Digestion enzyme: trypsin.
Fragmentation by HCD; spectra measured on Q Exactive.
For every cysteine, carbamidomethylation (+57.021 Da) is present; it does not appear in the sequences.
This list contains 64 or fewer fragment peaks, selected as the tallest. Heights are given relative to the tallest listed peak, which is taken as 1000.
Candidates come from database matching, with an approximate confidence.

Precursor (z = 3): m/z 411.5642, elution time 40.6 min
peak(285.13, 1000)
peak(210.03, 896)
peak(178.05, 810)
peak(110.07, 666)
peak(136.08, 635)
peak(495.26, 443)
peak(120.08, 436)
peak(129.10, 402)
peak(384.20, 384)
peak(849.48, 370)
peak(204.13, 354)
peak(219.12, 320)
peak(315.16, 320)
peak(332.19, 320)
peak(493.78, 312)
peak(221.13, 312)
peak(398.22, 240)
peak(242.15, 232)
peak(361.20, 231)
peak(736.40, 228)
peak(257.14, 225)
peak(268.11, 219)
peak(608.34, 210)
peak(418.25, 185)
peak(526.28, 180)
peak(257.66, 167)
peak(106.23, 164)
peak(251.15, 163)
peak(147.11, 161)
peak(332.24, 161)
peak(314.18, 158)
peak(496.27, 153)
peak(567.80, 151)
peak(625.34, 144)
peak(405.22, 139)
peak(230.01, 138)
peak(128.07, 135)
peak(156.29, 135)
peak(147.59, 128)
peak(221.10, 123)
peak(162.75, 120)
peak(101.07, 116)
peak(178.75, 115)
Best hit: VFHIQIYQGK
Assignment confidence: secure, 99%
Mods: none | Chemical formula: C59H89N15O14 | Mass error: -0.5 ppm | Share of listed intensity explained: 62% | Bond coverage: 8 of 9 | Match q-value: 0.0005 | Measured neutral mass: 1231.671 Da | Order not fixed by the main ion series: V1-F2
Peak identities: 147.11 (y1) | 204.13 (y2) | 332.19 (y3) | 495.26 (y4) | 608.34 (y5) | 736.40 (y6) | 849.48 (y7) | 493.78 (y8++) | 384.20 (b3) | 129.10 (y1-H2O) | 314.18 (y3-H2O) | 315.16 (y3-NH3) | 361.20 (b6-NH3++) | 242.15 (int IQ) | 251.15 (int HI) | 257.14 (int FH-CO) | 285.13 (int FH) | 398.22 (int FHI) | 526.28 (int FHIQ) | 101.07 (immonium Q) | 110.07 (immonium H) | 120.08 (immonium F) | 136.08 (immonium Y)